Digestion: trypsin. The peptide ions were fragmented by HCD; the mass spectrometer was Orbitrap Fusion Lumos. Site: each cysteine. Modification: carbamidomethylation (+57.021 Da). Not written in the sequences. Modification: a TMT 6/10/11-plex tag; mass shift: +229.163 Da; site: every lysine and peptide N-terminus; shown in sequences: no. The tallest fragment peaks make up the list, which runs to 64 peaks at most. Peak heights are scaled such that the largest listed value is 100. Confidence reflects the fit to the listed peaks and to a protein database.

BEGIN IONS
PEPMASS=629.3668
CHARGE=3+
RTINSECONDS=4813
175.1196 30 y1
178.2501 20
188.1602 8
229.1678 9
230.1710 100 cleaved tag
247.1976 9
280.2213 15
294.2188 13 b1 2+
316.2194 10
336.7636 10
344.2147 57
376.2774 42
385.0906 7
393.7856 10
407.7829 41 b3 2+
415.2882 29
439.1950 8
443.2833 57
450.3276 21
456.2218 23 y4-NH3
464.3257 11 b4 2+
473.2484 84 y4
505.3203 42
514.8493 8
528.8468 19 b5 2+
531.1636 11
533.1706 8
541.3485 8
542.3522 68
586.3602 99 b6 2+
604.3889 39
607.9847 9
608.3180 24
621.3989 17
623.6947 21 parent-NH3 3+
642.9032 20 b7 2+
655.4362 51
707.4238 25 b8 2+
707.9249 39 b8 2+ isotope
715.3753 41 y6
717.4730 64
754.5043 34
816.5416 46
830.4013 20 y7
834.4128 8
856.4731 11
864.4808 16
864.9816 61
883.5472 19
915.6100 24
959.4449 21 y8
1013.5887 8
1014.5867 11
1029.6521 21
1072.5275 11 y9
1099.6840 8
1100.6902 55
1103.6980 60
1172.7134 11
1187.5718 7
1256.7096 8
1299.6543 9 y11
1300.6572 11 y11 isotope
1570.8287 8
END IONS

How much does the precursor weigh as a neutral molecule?
It is 1885.079 Da, since (m/z − 1.00728) × 3 gives that value.

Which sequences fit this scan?
KLNIEDIEPSNR
Conf.: almost certain, 99%
Other contenders: none

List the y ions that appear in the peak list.
y1, y4, y6, y7, y8, y9 and y11.